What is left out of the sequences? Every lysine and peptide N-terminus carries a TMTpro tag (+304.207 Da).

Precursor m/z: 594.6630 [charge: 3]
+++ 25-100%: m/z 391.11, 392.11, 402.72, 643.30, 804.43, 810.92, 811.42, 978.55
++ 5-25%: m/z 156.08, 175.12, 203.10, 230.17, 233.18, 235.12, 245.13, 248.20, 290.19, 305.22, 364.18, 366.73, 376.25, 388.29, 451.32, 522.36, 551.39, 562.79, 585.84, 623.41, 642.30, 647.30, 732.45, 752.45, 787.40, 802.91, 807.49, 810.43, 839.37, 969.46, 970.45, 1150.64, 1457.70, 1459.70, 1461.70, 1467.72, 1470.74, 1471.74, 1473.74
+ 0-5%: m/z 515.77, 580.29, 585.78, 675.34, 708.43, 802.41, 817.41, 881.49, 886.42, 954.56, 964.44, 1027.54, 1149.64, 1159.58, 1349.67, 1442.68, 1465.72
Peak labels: [(451.32, "y1 +K"), (522.36, "y2 +A"), (623.41, "y3 +T"), (752.45, "y4 +E"), (881.49, "y5 +E"), (978.55, "y6 +P"), (804.43, "b4"), (402.72, "b4^2"), (515.77, "b6^2 +PE"), (1159.58, "b7 +E"), (580.29, "b7^2"), (787.40, "b4-NH3"), (305.22, "whole tag")]
ID: NRNDPEETAK
Chance of being right: 0.99
Theoretical neutral mass: 1780.9565 Da | Error: +6.0 ppm | Bonds covered: 6 of 9 | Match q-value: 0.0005 | Protein match: Major vault protein (Mvp, Q9EQK5) | Residues the ladder does not order: N1-D4

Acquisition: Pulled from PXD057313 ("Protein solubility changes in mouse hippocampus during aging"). The origin of the sample is Mus musculus. The protease here was trypsin. Fragment spectra were generated by HCD and measured on Orbitrap Exploris 480.